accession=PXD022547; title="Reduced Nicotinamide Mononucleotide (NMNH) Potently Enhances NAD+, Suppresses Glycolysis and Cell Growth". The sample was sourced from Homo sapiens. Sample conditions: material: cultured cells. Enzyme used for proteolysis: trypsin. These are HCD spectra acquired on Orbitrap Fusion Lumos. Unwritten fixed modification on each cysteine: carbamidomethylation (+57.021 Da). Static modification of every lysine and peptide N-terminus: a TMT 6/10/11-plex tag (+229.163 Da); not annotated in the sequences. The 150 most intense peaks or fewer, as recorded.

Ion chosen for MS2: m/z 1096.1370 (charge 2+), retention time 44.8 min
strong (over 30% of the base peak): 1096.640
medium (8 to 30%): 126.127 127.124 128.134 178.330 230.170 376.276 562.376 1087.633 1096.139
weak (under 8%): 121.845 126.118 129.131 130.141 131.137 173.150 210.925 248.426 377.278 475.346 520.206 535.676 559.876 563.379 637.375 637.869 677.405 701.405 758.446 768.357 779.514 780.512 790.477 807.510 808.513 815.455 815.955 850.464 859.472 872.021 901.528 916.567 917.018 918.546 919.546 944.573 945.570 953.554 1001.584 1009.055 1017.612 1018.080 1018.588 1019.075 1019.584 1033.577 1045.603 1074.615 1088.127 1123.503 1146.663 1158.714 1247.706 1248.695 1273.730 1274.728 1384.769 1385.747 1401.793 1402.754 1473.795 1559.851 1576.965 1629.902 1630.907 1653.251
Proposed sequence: GYKHTLN[Deamidated]QIDSVK
P(correct): 99%
Other candidates: -
Theoretical neutral mass: 2190.2617 Da; Mass error: -1.0 ppm; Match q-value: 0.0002; Taxon: Bos taurus; Observed mass: 2190.259 Da
Matched peaks: tag reporter (126.118), tag reporter (126.127), tag reporter (127.124), tag reporter (128.134), tag reporter (129.131), tag reporter (130.141), tag reporter (131.137), tag ion (230.170), y1 (376.276), y1 M+1 (377.278), y2 (475.346), y3 (562.376), y3 M+1 (563.379), b7^2+ (637.375), y4 (677.405), b8^2+ (701.405), a3 (779.514), a3 M+1 (780.512), y5 (790.477), b3 (807.510), b3 M+1 (808.513), b10^2+ (815.455), b10^2+ M+1 (815.955), b11-NH3^2+ (850.464), y6-NH3 (901.528), y6 (918.546), y6 M+1 (919.546), b4 (944.573), b4 M+1 (945.570), y7 (1033.577), p-NH3^2+ (1087.633), p-NH3^2+ M+1 (1088.127), p^2+ (1096.139), y8 (1146.663), b6 (1158.714), y9 (1247.706), b7 (1273.730), b7 M+1 (1274.728), y10 (1384.769), b8 (1401.793), b10 (1629.902), b10 M+1 (1630.907)